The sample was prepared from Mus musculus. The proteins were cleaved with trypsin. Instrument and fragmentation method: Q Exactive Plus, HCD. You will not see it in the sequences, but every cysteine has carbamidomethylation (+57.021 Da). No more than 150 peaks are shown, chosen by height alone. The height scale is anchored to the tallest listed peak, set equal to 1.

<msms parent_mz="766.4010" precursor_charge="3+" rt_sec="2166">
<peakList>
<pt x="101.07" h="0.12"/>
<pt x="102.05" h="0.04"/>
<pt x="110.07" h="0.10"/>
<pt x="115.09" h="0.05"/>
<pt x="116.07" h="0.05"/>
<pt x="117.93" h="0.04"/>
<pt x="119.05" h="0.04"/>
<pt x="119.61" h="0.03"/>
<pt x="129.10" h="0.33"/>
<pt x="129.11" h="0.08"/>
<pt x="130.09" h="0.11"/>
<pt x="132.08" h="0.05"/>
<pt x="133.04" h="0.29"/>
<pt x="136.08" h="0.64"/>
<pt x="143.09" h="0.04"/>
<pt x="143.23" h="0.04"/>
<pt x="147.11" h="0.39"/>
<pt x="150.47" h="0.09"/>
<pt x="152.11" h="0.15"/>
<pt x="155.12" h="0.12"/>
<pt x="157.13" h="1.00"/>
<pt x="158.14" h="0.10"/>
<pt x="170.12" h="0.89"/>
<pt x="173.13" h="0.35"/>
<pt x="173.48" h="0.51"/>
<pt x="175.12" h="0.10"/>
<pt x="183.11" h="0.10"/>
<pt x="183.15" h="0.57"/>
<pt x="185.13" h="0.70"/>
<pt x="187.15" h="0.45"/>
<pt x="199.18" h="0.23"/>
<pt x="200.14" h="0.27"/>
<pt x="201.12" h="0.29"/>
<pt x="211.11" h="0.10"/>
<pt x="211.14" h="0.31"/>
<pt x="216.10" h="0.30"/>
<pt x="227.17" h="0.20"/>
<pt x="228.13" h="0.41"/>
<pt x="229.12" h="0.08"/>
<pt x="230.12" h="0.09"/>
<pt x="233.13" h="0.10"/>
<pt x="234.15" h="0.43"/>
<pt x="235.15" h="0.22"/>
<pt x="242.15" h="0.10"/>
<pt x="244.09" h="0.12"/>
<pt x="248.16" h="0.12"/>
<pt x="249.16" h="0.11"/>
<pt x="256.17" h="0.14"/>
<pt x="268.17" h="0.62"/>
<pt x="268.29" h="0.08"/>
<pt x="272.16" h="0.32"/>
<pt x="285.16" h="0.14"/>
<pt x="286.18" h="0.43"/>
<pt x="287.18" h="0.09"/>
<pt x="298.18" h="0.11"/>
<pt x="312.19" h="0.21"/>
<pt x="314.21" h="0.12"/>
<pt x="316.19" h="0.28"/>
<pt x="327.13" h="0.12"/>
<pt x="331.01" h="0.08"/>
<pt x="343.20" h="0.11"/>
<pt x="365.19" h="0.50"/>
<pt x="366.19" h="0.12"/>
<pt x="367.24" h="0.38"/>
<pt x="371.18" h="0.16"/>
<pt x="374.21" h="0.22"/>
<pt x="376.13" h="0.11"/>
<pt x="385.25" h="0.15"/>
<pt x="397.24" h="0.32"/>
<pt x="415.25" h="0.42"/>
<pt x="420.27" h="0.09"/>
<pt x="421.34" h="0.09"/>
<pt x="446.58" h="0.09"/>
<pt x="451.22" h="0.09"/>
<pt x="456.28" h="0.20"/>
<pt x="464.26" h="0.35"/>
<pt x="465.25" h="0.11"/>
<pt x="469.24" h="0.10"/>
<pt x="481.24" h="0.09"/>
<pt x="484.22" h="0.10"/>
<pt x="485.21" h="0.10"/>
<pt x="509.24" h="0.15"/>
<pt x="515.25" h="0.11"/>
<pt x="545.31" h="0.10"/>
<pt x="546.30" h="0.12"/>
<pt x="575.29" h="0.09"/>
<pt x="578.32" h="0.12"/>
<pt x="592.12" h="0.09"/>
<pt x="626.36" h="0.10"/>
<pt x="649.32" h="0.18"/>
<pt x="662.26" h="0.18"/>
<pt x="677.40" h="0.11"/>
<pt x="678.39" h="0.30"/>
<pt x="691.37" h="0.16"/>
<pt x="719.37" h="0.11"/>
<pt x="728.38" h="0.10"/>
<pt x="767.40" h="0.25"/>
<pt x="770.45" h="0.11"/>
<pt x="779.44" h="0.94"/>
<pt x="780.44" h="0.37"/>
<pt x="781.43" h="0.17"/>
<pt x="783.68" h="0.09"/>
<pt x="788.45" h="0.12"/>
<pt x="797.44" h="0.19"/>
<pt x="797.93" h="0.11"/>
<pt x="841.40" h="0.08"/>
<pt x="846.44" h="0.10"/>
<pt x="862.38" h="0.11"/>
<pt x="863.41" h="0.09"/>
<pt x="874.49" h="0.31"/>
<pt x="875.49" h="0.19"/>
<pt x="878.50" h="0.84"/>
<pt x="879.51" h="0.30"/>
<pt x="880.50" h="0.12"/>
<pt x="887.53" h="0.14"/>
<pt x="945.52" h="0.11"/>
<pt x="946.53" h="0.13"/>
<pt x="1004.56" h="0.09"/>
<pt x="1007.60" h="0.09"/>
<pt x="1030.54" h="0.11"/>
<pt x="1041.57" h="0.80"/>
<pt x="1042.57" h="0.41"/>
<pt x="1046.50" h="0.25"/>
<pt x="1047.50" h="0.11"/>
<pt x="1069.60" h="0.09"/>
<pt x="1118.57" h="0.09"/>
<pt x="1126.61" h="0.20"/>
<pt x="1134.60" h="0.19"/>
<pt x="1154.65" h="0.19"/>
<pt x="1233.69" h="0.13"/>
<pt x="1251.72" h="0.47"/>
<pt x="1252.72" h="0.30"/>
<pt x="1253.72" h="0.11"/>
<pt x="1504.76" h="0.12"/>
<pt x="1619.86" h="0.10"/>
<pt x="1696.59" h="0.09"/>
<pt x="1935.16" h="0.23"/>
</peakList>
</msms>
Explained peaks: 147.11 = y1+; 234.15 = y2+; 365.19 = y3+; 464.26 = y4+; 678.39 = y5+; 779.44 = y6+; 878.50 = y7+; 1041.57 = y8+; 1154.65 = y9+; 1251.72 = y10+; 626.36 = y10++; 185.13 = b2+; 286.18 = b3+; 385.25 = b4+; 456.28 = b5+; 1046.50 = b10+; 129.10 = y1-H2O+; 130.09 = y1-NH3+; 1233.69 = y10-H2O+; 268.17 = b3-H2O+; 367.24 = b4-H2O+; 157.13 = a2+; 173.13 = internal TV-CO; 183.11 = internal TV-H2O; 183.15 = internal PL-CO; 201.12 = internal TV; 211.14 = internal PL; 216.10 = internal SQ; 230.12 = internal QT; 272.16 = internal TVA; 298.18 = internal TK(+86.04)-H2O; 314.21 = internal K(+86.04)V; 316.19 = internal TK(+86.04); 371.18 = internal CPL; 374.21 = internal PLY; 376.13 = internal TNC; 415.25 = internal VTK(+86.04); 546.30 = internal TK(+86.04)VM; 578.32 = internal YVTK(+86.04); 101.07 = Imm-Q; 133.04 = Imm-C(cam); 136.08 = Imm-Y; 158.14 = a2+ iso1; 287.18 = b3+ iso1; 366.19 = y3+ iso1; 780.44 = y6+ iso1; 879.51 = y7+ iso1; 1042.57 = y8+ iso1; 1047.50 = b10+ iso1; 1252.72 = y10+ iso1; 1253.72 = y10+ iso2
Candidate sequences:
#1 AITVASQTNCPLYVTK(+86.04)VMSK 0.90
Mods: hydroxyisobutyrylation on K16; Calculated monoisotopic mass: 2296.1807 Da; Error: +0.2 ppm; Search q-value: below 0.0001; Protein match: Dihydropyrimidinase-related protein 3 (Dpysl3, Q62188); Position in protein: 239-258